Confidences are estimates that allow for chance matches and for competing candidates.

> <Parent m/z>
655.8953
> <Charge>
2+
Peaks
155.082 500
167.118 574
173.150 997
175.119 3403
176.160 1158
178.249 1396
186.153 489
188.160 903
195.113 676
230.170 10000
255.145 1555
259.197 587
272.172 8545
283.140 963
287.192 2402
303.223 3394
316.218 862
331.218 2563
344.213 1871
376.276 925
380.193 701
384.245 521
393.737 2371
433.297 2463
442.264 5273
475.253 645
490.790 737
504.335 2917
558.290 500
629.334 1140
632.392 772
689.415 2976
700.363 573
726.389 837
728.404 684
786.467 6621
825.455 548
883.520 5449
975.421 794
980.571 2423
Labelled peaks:
  376.28 y1 +K(+229.16)
  433.30 y2 +G
  504.34 y3 +A
  632.39 y4 +Q
  689.42 y5 +G
  786.47 y6 +P
  393.74 y6^2
  883.52 y7 +P
  442.26 y7^2
  980.57 y8 +P
  490.79 y8^2
  331.22 b1 +(+229.16)-T
  303.22 a1
  155.08 int PG
  167.12 int PP-28
  195.11 int PP
  283.14 int PGQ
  380.19 int PPGQ
  230.17 tag ion
Call: (+229.16)-TPPPGQAGK(+229.16)
Posterior probability: 0.99
Explained intensity: 63% | Bonds covered: 8 of 8 | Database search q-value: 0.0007 | Protein: Acyl-CoA synthetase short-chain family member 3, mitochondrial (ACSS3, Q9H6R3) | Species: Homo sapiens | Measured neutral mass: 1309.776 Da | Residues the ladder does not order: none

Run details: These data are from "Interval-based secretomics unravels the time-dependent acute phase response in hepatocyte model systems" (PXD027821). Organism of origin: Homo sapiens. The sample: material: secretome (cell culture supernatant). The digest was prepared with trypsin. Measurements were performed with Q Exactive as the instrument.